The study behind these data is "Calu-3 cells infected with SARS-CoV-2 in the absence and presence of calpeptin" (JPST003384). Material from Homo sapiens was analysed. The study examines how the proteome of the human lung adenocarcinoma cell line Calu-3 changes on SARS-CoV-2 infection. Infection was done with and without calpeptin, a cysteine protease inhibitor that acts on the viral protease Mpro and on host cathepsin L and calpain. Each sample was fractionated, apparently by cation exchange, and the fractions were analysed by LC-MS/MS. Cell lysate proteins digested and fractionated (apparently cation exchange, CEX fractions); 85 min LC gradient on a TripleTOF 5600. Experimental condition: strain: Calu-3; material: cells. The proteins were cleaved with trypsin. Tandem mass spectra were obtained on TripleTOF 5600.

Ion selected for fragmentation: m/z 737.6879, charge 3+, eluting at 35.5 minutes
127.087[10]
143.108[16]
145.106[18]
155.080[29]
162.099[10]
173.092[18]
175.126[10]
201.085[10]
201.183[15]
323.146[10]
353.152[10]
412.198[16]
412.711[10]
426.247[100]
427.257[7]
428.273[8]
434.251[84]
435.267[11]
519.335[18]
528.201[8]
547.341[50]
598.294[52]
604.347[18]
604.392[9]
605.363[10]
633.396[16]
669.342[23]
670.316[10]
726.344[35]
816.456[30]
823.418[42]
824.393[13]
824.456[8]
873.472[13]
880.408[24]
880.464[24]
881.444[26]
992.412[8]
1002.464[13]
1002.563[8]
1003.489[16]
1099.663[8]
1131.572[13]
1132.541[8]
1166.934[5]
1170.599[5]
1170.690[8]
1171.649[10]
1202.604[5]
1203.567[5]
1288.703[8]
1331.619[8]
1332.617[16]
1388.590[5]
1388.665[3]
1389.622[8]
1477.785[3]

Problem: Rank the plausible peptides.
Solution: (itraq8)-ELGPDGEEAEGPGAGDGPPR (99%)

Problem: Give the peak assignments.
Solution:
  426.247 y4
  434.251 b1
  598.294 y6
  547.341 b2
  823.418 y9
  726.344 y8
  816.456 b5
  880.408 y19-H2O++
  669.342 y7
  519.335 a2
  873.472 b6
  1131.572 b8
  528.201 internal PDGEE
  1331.619 b10
  1202.604 b9
  1388.665 b11